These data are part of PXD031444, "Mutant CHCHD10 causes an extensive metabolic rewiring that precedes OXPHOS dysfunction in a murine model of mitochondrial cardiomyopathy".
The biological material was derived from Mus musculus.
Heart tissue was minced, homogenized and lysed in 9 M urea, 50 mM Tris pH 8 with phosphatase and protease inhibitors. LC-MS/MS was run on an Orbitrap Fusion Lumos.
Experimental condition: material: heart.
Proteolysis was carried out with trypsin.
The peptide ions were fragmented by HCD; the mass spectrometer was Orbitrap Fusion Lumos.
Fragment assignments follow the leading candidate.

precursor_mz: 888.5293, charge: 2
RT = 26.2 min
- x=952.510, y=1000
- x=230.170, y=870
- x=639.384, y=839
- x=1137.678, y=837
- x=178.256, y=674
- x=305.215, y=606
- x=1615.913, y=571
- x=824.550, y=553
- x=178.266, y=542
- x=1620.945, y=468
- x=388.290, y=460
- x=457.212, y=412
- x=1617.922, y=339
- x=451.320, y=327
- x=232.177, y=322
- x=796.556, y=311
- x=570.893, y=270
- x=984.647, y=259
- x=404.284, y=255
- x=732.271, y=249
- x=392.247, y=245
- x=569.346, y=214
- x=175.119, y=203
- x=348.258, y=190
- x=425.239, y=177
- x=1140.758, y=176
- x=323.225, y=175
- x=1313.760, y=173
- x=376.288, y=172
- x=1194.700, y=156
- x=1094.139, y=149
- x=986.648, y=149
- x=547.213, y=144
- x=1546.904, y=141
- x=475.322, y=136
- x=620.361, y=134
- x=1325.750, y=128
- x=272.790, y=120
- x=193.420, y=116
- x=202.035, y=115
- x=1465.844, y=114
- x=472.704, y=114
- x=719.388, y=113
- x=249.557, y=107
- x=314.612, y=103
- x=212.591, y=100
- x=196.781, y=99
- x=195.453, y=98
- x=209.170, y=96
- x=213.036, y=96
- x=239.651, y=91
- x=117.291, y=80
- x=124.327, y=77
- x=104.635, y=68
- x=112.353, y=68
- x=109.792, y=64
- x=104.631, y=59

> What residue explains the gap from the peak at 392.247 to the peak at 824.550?
Gap of 432.303 observed, consistent with residue mass 432.302 for lysine (K) with a TMTpro tag.

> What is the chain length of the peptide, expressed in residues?
The peptide is 8 residues long.

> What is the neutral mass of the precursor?
M = (m/z − 1.00728) × 2 = 1775.044 Da.

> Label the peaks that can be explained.
451.320 y1 +K[+304.2071] | 639.384 y3 +GM | 952.510 y6 +PTD | 392.247 b1 +[+304.2071]-S | 824.550 b2 +K[+304.2071] | 1137.678 b5 +PTD | 569.346 b5^2+ | 1194.700 b6 +G | 1325.750 b7 +M | 796.556 a2 | 305.215 intact tag

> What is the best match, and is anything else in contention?
[+304.2071]-SK[+304.2071]PTDGMK[+304.2071]
Assignment confidence: 90%